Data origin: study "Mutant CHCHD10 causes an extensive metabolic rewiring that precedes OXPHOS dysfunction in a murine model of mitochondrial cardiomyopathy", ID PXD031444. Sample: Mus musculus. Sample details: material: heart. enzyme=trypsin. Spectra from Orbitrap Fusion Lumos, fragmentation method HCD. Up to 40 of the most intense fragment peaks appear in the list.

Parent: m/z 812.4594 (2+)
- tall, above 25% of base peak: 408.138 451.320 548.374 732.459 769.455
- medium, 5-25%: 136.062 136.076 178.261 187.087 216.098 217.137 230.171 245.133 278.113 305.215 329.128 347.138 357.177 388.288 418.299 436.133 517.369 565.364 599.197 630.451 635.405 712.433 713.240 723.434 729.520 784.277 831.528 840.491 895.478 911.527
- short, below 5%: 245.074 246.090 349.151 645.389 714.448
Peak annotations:
- 451.320: y1+
- 548.374: y2+
- 635.405: y3+
- 732.459: y4+
- 831.528: y5+
- 245.133: b2+
- 714.448: y4-H2O+
- 217.137: a2+
- 216.098: internal-NT
- 246.090: internal-MN
- 329.128: internal-MNT-H2O
- 347.138: internal-MNT
- 305.215: intact tag
Putative peptide: IMNTFSVVPSPK[TMTpro], 99%
Elemental formula: C68[13C]7H123N15[15N]2O20S
Calculated monoisotopic mass: 1622.9027 Da
Error: +1.0 ppm
Intensity explained: 47%